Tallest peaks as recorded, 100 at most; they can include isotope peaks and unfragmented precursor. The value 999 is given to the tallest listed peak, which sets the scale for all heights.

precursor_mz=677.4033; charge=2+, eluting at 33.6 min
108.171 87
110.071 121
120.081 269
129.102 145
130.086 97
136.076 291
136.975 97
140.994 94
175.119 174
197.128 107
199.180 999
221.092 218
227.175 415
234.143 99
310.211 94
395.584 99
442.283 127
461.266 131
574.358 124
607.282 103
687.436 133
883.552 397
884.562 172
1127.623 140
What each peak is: y2 +SK 234.143 | y4 +NI 461.266 | y5 +L 574.358 | y6 +I 687.436 | y8 +PV 883.552 | y8²⁺ 442.283 | y10 +ED 1127.623 | b2 +LL 227.175 | y1-H2O 129.102 | y1-NH3 130.086 | a2 199.180 | internal-PV 197.128 | internal-PVI 310.211 | y8 iso1 884.562
Candidates, best first:
1. LLEDPVILNISK (prob. 0.99)
Chemical formula: C62H108N14O19 | Bonds covered: 6 of 11 | Source protein: NADP-dependent oxidoreductase domain-containing protein (H312_02683, A0A059EY04) | Species: Anncaliia algerae | Order taken from the database: E3-D4, P5-V6, N9-I10, S11-K12

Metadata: Species sampled: Anncaliia algerae. Recorded for this sample: material: purified polar tubes from germinated spores; extract: sequential extract: 2.5% SDS, then 2.5% SDS with 100 mM DTT. Proteolysis: trypsin. Peptides were fragmented with HCD and the spectra were recorded on Q Exactive HF.